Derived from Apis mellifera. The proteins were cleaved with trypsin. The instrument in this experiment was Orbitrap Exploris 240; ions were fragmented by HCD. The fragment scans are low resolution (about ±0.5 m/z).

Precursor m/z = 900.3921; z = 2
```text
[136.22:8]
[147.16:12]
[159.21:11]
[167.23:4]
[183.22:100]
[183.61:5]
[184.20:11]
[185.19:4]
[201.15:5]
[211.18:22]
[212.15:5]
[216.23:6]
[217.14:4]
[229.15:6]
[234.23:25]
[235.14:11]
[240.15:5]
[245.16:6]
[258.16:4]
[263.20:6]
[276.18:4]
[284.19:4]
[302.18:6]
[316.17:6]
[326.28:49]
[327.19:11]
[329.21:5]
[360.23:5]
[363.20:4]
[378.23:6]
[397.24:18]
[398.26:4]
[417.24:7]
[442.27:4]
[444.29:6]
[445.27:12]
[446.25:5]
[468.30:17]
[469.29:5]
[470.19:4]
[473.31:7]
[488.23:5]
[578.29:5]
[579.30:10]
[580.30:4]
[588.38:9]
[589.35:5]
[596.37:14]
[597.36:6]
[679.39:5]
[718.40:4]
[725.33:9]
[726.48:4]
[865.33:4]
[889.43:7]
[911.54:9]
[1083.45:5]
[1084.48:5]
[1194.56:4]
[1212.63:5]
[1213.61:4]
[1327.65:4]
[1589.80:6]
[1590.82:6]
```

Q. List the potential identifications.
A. PIDFDEGDWEQAYSK - 0.99

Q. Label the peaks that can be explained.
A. 183.22 a2 | 326.28 b3 | 234.23 y2 | 211.18 b2 | 397.24 y3 | 468.30 y4 | 596.37 y5 | 445.27 a4 | 147.16 y1 | 159.21 immonium W | 579.30 y5-NH3 | 725.33 y6 | 911.54 y7 | 588.38 b5 | 136.22 immonium Y | 889.43 b8 | 473.31 b4 | 216.23 y2-H2O | 1590.82 y13 isotope | 1589.80 y13 | 597.36 y5 isotope | 469.29 y4 isotope | 1083.45 y9 | 578.29 y5-H2O | 1212.63 y10 | 1327.65 y11 | 1194.56 y10-H2O | 1213.61 y10 isotope | 398.26 y3 isotope | 726.48 y6 isotope | 580.30 y5-NH3 isotope

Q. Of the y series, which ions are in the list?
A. y1, y2, y3, y4, y5, y6, y7, y9, y10, y11 and y13.

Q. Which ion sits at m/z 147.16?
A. Assignment for m/z 147.16: y1, i.e. the last residue (K), charge 1+.

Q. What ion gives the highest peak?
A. Peak m/z 183.22 -> a2: the first 2 residues (PI), charge 1+, minus CO.